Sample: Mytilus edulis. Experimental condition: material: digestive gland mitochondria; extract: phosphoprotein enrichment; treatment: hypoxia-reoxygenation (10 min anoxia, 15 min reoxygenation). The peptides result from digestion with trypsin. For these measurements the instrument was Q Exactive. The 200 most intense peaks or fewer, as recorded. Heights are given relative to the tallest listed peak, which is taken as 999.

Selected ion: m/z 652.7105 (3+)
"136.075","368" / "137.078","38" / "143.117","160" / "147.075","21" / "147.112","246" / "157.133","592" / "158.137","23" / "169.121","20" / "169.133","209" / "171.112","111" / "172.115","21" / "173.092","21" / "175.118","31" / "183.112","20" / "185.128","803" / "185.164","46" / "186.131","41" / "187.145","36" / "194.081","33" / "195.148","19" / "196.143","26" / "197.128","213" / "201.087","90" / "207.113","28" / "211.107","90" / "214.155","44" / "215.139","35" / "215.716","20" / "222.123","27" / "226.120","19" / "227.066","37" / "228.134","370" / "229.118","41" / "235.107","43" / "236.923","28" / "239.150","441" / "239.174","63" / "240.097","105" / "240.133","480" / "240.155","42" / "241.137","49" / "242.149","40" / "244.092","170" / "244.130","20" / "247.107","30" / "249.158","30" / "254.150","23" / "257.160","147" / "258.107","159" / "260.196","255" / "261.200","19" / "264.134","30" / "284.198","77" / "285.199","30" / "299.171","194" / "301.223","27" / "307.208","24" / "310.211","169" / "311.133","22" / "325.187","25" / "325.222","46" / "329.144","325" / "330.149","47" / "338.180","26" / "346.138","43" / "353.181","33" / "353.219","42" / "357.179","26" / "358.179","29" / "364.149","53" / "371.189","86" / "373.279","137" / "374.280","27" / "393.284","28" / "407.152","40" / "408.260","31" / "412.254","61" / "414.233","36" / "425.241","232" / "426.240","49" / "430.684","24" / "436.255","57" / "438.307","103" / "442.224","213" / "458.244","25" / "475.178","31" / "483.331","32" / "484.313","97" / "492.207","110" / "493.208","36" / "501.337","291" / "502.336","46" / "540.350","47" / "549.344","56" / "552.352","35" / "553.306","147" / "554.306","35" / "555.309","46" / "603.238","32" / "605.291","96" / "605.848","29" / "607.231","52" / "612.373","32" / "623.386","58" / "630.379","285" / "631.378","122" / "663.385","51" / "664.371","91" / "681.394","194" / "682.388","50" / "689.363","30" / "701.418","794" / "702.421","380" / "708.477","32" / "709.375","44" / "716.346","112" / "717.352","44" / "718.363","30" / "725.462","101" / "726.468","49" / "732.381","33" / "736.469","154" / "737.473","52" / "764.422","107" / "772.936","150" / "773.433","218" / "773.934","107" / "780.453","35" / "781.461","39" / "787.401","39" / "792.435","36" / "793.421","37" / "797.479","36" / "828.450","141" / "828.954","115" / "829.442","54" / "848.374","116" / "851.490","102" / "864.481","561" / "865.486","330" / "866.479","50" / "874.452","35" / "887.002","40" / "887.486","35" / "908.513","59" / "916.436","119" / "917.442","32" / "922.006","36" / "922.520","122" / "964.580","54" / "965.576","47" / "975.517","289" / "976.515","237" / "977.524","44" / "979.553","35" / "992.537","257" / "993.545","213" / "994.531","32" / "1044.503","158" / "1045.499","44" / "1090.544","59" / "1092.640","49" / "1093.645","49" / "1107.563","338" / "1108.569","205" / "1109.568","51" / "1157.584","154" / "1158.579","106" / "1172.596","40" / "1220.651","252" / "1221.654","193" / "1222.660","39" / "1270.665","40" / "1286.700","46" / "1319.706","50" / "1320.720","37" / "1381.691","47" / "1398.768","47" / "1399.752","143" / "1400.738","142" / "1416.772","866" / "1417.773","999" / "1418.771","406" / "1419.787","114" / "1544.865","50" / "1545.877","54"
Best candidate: IAVQKPVLDQYAEQLIK
Chance of being right: 0.99
Mods: none
Calculated mass: 1955.1092 Da
Precursor mass error: +0.3 ppm
Explained intensity: 73%
Bonds covered: 15 of 16
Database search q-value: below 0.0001
Taxon: Mytilus edulis
Precursor neutral mass: 1955.110 Da
Residues the ladder does not order: I1-A2
Fragment annotation: [(147.112, "y1 +K"), (260.196, "y2 +I"), (373.279, "y3 +L"), (187.145, "y3++"), (501.337, "y4 +Q"), (630.379, "y5 +E"), (701.418, "y6 +A"), (864.481, "y7 +Y"), (992.537, "y8 +Q"), (1107.563, "y9 +D"), (1220.651, "y10 +L"), (1319.706, "y11 +V"), (1416.772, "y12 +P"), (1544.865, "y13 +K"), (772.936, "y13++"), (185.128, "b2 +IA"), (284.198, "b3 +V"), (412.254, "b4 +Q"), (540.350, "b5 +K"), (736.469, "b7 +PV"), (964.580, "b9 +LD"), (1092.640, "b10 +Q"), (483.331, "y4-H2O"), (484.313, "y4-NH3"), (612.373, "y5-H2O"), (975.517, "y8-NH3"), (1090.544, "y9-NH3"), (1398.768, "y12-H2O"), (1399.752, "y12-NH3"), (764.422, "y13-NH3++"), (828.450, "y14-NH3++"), (157.133, "a2"), (708.477, "a7"), (143.117, "internal AV-CO"), (169.133, "internal PV-CO"), (171.112, "internal AV"), (173.092, "internal AE-CO"), (197.128, "internal PV"), (201.087, "internal AE"), (207.113, "internal YA-CO"), (214.155, "internal QL-CO"), (228.134, "internal VQ"), (229.118, "internal LD"), (235.107, "internal YA"), (240.097, "internal EQ-H2O"), (242.149, "internal QL"), (244.092, "internal DQ"), (257.160, "internal QK"), (258.107, "internal EQ"), (299.171, "internal AVQ"), (310.211, "internal PVL"), (311.133, "internal AEQ-H2O"), (325.222, "internal KPV"), (329.144, "internal AEQ"), (346.138, "internal YAE-H2O"), (353.181, "internal EQL-H2O"), (364.149, "internal YAE"), (371.189, "internal EQL"), (407.152, "internal DQY"), (425.241, "internal PVLD"), (438.307, "internal KPVL"), (492.207, "internal QYAE"), (136.075, "imm. Y"), (137.078, "imm. Y 13C"), (158.137, "a2 13C"), (172.115, "internal AV 13C"), (186.131, "b2 13C"), (261.200, "y2 13C"), (285.199, "b3 13C"), (330.149, "internal AEQ 13C"), (374.280, "y3 13C"), (426.240, "internal PVLD 13C"), (493.208, "internal QYAE 13C"), (502.336, "y4 13C"), (631.378, "y5 13C"), (702.421, "y6 13C"), (737.473, "b7 13C"), (773.433, "y13++ 13C"), (773.934, "y13++ 13C2"), (828.954, "y14-NH3++ 13C"), (865.486, "y7 13C"), (965.576, "b9 13C"), (976.515, "y8-NH3 13C"), (977.524, "y8-NH3 13C2"), (993.545, "y8 13C"), (1093.645, "b10 13C"), (1108.569, "y9 13C"), (1109.568, "y9 13C2"), (1221.654, "y10 13C"), (1222.660, "y10 13C2"), (1320.720, "y11 13C"), (1417.773, "y12 13C"), (1418.771, "y12 13C2"), (1545.877, "y13 13C")]